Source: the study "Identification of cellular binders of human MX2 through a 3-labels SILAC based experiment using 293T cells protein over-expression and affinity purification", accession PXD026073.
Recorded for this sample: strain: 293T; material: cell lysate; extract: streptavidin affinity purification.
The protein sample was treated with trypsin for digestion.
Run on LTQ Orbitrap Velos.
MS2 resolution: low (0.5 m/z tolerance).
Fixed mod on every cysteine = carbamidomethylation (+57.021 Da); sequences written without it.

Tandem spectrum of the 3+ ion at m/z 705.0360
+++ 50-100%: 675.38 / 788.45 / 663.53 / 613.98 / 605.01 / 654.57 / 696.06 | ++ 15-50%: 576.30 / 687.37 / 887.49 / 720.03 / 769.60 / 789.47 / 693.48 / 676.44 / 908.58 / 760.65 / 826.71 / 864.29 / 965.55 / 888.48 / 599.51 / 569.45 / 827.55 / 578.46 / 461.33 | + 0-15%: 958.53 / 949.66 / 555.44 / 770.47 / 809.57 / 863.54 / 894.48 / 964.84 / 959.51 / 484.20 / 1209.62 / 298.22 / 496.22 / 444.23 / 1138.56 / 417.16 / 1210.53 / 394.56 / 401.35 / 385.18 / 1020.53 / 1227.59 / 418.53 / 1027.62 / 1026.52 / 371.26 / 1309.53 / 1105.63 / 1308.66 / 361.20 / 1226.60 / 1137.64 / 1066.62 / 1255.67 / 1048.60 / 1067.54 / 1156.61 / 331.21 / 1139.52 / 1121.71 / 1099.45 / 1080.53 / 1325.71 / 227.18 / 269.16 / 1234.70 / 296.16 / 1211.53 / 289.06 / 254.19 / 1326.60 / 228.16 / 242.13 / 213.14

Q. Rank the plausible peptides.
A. {"QSTTHLADGPFAVLVDYIR[+10.0083]": "99%"}

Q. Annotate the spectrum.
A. 298.22 -> y2, 461.33 -> y3, 555.44 -> b5, 569.45 -> b11-H2O(2+), 576.30 -> y4, 578.46 -> b11(2+), 605.01 -> b12-H2O(2+), 613.98 -> b12(2+), 654.57 -> b13-H2O(2+), 663.53 -> b13(2+), 675.38 -> y5, 676.44 -> y5+i, 720.03 -> b14(2+), 760.65 -> b15-H2O(2+), 769.60 -> b15(2+), 788.45 -> y6, 789.47 -> y6+i, 826.71 -> b16(2+), 887.49 -> y7, 888.48 -> y7+i, 894.48 -> b9-NH3, 908.58 -> b17(2+), 949.66 -> y17(2+), 958.53 -> y8, 959.51 -> y8+i, 964.84 -> b18(2+), 1105.63 -> y9, 1137.64 -> b11-H2O, 1138.56 -> b11-NH3, 1139.52 -> b11-NH3+i, 1209.62 -> b12-NH3, 1210.53 -> b12-NH3+i, 1226.60 -> b12, 1308.66 -> b13-NH3, 1309.53 -> b13-NH3+i, 1325.71 -> b13, 1326.60 -> b13+i

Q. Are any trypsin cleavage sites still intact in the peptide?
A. It has none.

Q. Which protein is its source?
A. E3 ubiquitin-protein ligase HUWE1 (HUWE1, Q7Z6Z7), residues 3972 to 3990.

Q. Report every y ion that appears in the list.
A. y2, y3, y4, y5, y6, y7, y8, y9 and y17.